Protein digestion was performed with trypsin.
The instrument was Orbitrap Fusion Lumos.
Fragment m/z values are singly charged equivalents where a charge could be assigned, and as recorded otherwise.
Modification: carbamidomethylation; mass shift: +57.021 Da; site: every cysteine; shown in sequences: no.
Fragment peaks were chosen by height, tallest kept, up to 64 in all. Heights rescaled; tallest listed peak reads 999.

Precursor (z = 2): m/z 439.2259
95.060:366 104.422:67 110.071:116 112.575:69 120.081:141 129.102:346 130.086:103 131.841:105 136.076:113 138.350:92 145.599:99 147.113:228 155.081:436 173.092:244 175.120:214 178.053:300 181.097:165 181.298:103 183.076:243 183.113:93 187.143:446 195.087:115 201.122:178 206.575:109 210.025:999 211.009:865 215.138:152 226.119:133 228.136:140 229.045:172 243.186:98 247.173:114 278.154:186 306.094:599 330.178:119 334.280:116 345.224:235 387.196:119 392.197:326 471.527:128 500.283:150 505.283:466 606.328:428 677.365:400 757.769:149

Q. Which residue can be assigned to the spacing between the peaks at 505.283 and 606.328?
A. Observed 101.045, residue mass 101.048, matched to threonine (T).

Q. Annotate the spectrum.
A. 147.113 is y1 +K | 278.154 is y2 +M | 392.197 is y3 +N | 505.283 is y4 +L | 606.328 is y5 +T | 677.365 is y6 +A | 129.102 is y1-H2O | 130.086 is y1-NH3 | 330.178 is y6-H2O 2+ | 183.076 is b2-H2O | 173.092 is a2

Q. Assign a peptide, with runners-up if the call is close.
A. EAATLNMK
Confidence: high